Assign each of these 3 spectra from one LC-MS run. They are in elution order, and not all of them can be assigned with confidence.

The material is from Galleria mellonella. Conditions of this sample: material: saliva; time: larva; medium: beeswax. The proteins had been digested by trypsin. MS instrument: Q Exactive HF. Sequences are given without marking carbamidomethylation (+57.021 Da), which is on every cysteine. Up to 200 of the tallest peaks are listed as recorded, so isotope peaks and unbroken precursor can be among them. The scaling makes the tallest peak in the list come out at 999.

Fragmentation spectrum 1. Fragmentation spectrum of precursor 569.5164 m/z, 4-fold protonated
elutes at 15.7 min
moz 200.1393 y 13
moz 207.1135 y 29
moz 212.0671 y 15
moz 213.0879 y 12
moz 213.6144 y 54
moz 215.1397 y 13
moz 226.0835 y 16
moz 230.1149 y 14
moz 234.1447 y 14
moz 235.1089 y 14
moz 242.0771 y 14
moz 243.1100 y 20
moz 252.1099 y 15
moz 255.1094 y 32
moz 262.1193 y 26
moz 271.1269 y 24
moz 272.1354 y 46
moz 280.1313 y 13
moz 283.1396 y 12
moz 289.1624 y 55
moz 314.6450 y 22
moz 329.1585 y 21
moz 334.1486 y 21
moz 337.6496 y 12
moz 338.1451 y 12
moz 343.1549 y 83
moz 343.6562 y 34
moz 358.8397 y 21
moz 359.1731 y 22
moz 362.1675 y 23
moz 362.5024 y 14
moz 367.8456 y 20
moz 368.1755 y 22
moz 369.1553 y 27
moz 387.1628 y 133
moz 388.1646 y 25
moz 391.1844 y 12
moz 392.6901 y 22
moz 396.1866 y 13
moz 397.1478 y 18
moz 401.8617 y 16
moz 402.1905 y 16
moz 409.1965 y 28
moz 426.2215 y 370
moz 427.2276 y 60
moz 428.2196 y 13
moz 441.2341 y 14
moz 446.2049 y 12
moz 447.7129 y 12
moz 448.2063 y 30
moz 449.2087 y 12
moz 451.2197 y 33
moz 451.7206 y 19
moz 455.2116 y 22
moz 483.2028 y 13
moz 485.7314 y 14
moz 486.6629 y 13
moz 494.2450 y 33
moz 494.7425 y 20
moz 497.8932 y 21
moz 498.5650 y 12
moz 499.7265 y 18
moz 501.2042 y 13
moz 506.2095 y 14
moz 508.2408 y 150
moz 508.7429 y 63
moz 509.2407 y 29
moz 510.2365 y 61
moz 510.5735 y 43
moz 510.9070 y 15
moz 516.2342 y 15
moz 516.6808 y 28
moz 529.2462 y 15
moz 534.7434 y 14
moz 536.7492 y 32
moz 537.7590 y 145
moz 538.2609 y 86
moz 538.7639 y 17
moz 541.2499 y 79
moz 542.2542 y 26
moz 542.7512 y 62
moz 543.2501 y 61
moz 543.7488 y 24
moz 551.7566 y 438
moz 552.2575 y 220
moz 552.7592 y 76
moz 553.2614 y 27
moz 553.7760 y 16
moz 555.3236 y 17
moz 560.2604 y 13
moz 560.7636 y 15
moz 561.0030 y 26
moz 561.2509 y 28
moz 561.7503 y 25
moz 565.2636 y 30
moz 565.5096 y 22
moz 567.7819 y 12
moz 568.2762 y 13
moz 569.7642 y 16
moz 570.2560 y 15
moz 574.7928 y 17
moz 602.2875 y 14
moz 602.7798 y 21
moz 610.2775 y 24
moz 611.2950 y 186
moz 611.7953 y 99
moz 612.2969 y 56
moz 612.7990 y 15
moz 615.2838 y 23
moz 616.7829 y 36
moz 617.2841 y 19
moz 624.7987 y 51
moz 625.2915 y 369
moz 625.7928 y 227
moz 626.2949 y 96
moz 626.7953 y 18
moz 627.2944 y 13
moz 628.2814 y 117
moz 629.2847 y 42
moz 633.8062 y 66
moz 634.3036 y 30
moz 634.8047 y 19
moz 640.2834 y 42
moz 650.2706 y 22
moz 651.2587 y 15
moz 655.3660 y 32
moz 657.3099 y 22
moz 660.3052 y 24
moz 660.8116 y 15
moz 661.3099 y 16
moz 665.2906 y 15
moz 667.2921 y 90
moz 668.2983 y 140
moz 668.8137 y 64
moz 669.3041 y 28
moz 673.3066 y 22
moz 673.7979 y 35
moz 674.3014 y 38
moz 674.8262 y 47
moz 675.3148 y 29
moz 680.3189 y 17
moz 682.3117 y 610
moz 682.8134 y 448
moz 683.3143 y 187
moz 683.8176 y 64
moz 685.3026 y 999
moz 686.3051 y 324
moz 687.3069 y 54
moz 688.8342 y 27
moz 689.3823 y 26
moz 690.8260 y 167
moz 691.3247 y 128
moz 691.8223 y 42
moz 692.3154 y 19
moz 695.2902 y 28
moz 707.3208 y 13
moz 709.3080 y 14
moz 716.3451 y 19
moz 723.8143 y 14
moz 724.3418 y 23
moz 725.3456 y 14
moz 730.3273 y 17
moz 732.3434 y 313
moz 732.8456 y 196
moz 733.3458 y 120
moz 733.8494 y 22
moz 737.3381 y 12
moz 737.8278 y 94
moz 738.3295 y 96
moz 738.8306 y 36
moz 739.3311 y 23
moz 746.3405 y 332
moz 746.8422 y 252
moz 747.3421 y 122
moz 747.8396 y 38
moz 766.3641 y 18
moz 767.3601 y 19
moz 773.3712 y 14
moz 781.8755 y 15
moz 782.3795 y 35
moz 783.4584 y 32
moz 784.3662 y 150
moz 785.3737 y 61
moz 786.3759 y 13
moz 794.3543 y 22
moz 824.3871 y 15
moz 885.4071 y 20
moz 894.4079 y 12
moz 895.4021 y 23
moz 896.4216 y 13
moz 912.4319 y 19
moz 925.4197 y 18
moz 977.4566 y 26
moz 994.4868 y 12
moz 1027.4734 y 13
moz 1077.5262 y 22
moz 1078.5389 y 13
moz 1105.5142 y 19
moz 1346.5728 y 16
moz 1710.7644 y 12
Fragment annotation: 289.16 = y2 +NR, 426.22 = y3 +H, 213.61 = y3(2+), 541.25 = y4 +D, 271.13 = y4(2+), 628.28 = y5 +S, 314.65 = y5(2+), 685.30 = y6 +G, 343.15 = y6(2+), 784.37 = y7 +V, 392.69 = y7(2+), 912.43 = y8 +Q, 272.14 = b2 +DR, 387.16 = b3 +N[+0.9840], 501.20 = b4 +N, 657.31 = b5 +R, 329.16 = b5(2+), 451.22 = b7(2+) +PF, 508.24 = b8(2+) +N, 551.76 = b9(2+) +S, 368.18 = b9(3+), 625.29 = b10(2+) +F, 682.31 = b11(2+) +N, 455.21 = b11(3+), 746.34 = b12(2+) +Q, 497.89 = b12(3+), 824.39 = b14(2+) +VG, 925.42 = b16(2+) +SD, 409.20 = y3-NH3, 262.12 = y4-H2O(2+), 610.28 = y5-H2O, 667.29 = y6-H2O, 334.15 = y6-H2O(2+), 766.36 = y7-H2O, 895.40 = y8-NH3, 447.71 = y8-H2O(2+), 448.21 = y8-NH3(2+), 255.11 = b2-NH3, 369.16 = b3-H2O, 640.28 = b5-NH3, 737.34 = b6-NH3, 499.73 = b8-NH3(2+), 542.75 = b9-H2O(2+), 616.78 = b10-NH3(2+), 673.31 = b11-H2O(2+), 673.80 = b11-NH3(2+), 737.83 = b12-NH3(2+), 565.26 = prec-NH3(4+), 207.11 = SF-CO internal, 235.11 = SF internal, 243.11 = NQ internal, 252.11 = HN internal, 359.17 = PFN internal, 397.15 = GSDH internal, 446.20 = PFNS internal, 707.32 = PFNSFN internal, 343.66 = y6(2+) iso1, 388.16 = b3 iso1, 427.23 = y3 iso1, 451.72 = b7(2+) iso1, 508.74 = b8(2+) iso1, 509.24 = b8(2+) iso2, 542.25 = y4 iso1, 543.25 = b9-H2O(2+) iso1, 543.75 = b9-H2O(2+) iso2, 552.26 = b9(2+) iso1, 552.76 = b9(2+) iso2, 553.26 = b9(2+) iso3, 565.51 = prec-NH3(4+) iso1, 617.28 = b10-NH3(2+) iso1, 625.79 = b10(2+) iso1, 626.29 = b10(2+) iso2, 626.80 = b10(2+) iso3, 629.28 = y5 iso1, 674.30 = b11-NH3(2+) iso1, 682.81 = b11(2+) iso1, 683.31 = b11(2+) iso2, 683.82 = b11(2+) iso3, 686.31 = y6 iso1, 687.31 = y6 iso2, 738.33 = b12-NH3(2+) iso1, 738.83 = b12-NH3(2+) iso2, 739.33 = b12-NH3(2+) iso3, 746.84 = b12(2+) iso1, 747.34 = b12(2+) iso2, 747.84 = b12(2+) iso3, 785.37 = y7 iso1, 786.38 = y7 iso2
Suggested sequence: DRN[+0.9840]NRPFNSFNQVGSDHNR - favoured, 80%; alternatively DRNN[+0.9840]RPFNSFNQVGSDHNR - outside chance, 15%
These differ only in where the modification sits.

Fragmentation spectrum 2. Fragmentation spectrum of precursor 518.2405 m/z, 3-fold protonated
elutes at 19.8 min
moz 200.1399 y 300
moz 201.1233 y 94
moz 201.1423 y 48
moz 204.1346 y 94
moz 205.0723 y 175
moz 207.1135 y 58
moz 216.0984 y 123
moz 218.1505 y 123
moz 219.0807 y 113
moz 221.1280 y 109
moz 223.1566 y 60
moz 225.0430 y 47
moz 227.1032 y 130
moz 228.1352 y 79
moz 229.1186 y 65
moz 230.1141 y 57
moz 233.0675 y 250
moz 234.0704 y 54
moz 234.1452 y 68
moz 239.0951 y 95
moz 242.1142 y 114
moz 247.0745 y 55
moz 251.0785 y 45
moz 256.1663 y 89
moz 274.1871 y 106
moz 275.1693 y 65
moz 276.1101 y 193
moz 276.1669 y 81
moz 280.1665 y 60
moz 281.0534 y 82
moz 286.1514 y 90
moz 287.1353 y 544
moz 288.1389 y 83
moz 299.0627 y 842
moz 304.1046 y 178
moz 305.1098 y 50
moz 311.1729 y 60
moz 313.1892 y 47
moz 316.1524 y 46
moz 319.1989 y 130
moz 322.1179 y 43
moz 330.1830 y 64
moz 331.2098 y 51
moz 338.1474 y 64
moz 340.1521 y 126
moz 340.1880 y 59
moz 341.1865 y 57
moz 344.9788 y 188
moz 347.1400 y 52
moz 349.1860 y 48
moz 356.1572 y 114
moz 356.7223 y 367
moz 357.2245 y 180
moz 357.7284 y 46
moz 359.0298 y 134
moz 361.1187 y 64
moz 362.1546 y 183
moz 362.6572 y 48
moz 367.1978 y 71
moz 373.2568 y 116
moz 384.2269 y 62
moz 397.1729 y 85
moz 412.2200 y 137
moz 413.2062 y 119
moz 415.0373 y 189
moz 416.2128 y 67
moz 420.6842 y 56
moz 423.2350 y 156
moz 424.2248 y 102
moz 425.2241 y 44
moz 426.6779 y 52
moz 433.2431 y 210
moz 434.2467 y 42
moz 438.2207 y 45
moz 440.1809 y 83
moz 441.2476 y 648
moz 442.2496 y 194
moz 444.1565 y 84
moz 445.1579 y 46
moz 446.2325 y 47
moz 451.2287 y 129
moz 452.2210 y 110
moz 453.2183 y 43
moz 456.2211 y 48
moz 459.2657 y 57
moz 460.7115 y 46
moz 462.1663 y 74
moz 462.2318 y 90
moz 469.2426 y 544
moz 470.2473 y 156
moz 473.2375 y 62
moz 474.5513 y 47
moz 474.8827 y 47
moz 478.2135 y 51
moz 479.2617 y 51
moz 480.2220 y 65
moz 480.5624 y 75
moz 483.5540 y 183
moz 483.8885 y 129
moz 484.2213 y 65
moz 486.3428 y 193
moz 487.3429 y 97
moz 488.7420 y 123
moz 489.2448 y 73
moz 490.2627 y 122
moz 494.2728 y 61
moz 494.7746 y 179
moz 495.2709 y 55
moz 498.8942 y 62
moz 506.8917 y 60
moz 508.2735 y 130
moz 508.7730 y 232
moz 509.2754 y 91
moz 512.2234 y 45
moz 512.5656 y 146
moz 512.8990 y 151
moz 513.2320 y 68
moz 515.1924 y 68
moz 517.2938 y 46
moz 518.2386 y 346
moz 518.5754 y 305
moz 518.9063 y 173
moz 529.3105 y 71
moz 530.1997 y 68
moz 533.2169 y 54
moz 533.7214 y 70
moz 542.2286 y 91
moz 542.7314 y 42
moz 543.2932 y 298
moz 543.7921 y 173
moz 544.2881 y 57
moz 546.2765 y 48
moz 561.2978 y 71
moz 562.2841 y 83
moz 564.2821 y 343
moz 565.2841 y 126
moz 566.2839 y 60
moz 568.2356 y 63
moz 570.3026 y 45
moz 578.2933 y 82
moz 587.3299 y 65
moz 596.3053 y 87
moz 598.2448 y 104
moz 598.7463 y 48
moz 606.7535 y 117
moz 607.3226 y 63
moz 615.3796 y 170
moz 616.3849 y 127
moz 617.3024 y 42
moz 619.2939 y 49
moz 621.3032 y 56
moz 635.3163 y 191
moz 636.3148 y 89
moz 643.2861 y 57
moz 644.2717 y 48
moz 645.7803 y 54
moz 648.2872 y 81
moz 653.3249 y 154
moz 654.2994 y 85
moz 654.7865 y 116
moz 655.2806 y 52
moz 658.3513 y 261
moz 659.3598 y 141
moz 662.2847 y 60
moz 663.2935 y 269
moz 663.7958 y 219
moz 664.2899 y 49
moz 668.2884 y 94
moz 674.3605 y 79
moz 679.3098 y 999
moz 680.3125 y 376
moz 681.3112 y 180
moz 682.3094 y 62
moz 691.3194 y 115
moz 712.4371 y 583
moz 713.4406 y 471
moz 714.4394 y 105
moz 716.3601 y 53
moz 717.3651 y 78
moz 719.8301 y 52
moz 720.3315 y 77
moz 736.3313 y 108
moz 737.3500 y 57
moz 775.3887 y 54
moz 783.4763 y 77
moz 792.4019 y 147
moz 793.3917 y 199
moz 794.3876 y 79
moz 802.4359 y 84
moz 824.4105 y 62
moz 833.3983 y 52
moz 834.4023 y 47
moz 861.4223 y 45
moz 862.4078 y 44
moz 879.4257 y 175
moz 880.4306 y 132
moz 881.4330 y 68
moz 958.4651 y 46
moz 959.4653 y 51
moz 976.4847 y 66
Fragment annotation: 331.21 = y3 +VGR, 459.27 = y4 +Q, 587.33 = y5 +Q, 674.36 = y6 +S, 542.23 = y9(2+) +NE[+37.9469]Q, 606.75 = y10(2+) +E, 663.29 = y11(2+) +L, 719.83 = y12(2+) +L, 228.14 = b2 +NL, 570.30 = y5-NH3, 533.72 = y9-NH3(2+), 598.24 = y10-NH3(2+), 654.79 = y11-NH3(2+), 200.14 = a2, 512.57 = prec-NH3(3+), 518.24 = prec(3+), 201.14 = a2 iso1, 512.90 = prec-NH3(3+) iso1, 513.23 = prec-NH3(3+) iso2, 518.58 = prec(3+) iso1, 518.91 = prec(3+) iso2, 542.73 = y9(2+) iso1, 598.75 = y10-NH3(2+) iso1, 663.80 = y11(2+) iso1, 720.33 = y12(2+) iso1
Suggested sequence: NLLENEQSQQVGR with a calcium ion in place of two protons (+37.947 Da); the site is not settled - outside chance, 30%; alternatively something unlisted - favoured, 70%

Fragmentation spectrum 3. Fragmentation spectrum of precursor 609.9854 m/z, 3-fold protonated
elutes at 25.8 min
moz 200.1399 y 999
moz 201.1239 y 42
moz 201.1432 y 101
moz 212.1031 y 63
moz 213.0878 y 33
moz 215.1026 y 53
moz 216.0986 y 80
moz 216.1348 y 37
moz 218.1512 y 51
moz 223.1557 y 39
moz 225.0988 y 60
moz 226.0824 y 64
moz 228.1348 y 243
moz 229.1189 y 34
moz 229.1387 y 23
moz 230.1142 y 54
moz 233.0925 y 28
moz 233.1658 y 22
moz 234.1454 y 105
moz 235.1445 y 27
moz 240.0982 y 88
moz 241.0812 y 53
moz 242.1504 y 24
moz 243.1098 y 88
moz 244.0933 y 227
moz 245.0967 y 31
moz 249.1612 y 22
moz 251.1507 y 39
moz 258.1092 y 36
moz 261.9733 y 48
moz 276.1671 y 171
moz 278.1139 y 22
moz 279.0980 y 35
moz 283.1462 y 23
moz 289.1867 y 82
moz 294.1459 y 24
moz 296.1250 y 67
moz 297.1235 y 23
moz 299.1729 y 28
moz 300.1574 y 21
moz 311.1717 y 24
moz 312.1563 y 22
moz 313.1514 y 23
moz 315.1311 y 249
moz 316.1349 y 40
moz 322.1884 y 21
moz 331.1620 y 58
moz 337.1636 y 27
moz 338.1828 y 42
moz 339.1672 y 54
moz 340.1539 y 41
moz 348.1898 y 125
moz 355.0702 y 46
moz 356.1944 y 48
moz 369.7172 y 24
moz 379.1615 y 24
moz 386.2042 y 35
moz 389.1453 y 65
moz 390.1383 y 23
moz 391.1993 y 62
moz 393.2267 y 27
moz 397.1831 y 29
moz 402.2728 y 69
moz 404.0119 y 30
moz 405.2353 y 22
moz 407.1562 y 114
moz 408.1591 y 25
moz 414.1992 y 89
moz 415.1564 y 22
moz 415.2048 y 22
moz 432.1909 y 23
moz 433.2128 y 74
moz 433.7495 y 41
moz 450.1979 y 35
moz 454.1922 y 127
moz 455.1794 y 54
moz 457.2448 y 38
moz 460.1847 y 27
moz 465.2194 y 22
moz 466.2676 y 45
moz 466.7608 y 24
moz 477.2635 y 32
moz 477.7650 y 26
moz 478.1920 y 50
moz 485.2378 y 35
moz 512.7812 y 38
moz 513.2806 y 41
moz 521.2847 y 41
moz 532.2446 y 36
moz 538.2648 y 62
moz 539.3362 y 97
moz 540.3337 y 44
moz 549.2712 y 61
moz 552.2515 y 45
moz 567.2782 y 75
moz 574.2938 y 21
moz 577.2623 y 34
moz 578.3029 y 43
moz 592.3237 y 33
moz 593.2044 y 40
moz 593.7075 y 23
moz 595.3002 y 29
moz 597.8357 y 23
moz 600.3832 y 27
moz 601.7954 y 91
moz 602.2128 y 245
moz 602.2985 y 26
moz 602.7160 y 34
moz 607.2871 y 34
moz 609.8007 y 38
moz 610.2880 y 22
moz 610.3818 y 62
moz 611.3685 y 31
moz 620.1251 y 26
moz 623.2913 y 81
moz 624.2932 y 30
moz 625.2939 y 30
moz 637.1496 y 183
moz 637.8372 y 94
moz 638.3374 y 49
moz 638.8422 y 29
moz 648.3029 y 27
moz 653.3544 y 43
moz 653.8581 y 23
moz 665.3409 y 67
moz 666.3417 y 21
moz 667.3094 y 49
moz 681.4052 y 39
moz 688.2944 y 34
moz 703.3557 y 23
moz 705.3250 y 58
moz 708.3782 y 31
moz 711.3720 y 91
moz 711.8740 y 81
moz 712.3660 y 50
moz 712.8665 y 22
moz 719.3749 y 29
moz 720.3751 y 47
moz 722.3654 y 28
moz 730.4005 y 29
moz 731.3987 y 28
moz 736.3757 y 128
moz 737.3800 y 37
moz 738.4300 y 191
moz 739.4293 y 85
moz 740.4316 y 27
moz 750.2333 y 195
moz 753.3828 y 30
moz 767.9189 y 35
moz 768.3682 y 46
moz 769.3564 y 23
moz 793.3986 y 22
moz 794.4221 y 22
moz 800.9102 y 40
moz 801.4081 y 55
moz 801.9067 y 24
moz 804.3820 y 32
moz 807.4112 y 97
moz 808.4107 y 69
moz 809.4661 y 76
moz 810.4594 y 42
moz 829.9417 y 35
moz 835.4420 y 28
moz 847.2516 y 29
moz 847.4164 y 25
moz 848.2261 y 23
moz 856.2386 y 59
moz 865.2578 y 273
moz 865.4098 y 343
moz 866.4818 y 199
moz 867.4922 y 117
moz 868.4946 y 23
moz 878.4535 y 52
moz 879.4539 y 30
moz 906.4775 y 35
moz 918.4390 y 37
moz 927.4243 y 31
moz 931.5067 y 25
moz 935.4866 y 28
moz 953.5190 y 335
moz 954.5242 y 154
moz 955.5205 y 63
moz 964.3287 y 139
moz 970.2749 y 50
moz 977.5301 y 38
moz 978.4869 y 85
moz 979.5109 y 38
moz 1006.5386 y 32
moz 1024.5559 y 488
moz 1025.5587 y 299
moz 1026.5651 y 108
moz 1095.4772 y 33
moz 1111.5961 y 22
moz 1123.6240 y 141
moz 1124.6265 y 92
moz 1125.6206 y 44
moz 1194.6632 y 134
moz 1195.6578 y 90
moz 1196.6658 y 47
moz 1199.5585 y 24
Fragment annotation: 218.15 = y2 +AK, 289.19 = y3 +A, 402.27 = y4 +I, 539.34 = y5 +H, 681.41 = y7 +AA, 738.43 = y8 +G, 369.72 = y8(2+), 809.47 = y9 +A, 405.24 = y9(2+), 866.48 = y10 +G, 433.75 = y10(2+), 953.52 = y11 +S, 477.26 = y11(2+), 1024.56 = y12 +A, 512.78 = y12(2+), 1123.62 = y13 +V, 1194.66 = y14 +A, 597.84 = y14(2+), 719.37 = y16(2+) +N[+0.9840]Q, 800.91 = y17(2+) +Y, 228.13 = b2 +NI, 391.20 = b3 +Y, 705.33 = b6 +N[+0.9840]QA, 804.38 = b7 +V, 201.12 = y2-NH3, 1006.54 = y12-H2O, 653.35 = y15-NH3(2+), 688.29 = b6-NH3, 200.14 = a2, 216.10 = ASG internal, 242.15 = AVA internal, 299.17 = QAV internal, 315.13 = N[+0.9840]QA internal, 322.19 = AHI internal, 337.16 = GAAH internal, 393.23 = AAHI internal, 407.16 = YN[+0.9840]Q internal, 414.20 = N[+0.9840]QAV internal, 478.19 = YN[+0.9840]QA internal, 201.14 = a2 iso1, 229.14 = b2 iso1, 316.13 = N[+0.9840]QA internal iso1, 408.16 = YN[+0.9840]Q internal iso1, 415.20 = N[+0.9840]QAV internal iso1, 477.77 = y11(2+) iso1, 513.28 = y12(2+) iso1, 653.86 = y15-NH3(2+) iso1, 739.43 = y8 iso1, 740.43 = y8 iso2, 801.41 = y17(2+) iso1, 801.91 = y17(2+) iso2, 867.49 = y10 iso1, 868.49 = y10 iso2, 954.52 = y11 iso1, 955.52 = y11 iso2, 1025.56 = y12 iso1, 1026.57 = y12 iso2, 1124.63 = y13 iso1, 1125.62 = y13 iso2, 1195.66 = y14 iso1, 1196.67 = y14 iso2
Suggested sequence: NIYN[+0.9840]QAVASGAGAAHIAAK - probable, 85%; alternatively NIYNQ[+0.9840]AVASGAGAAHIAAK - outside chance, 15%
These differ only in where the modification sits.
PTMs: deamidation on N4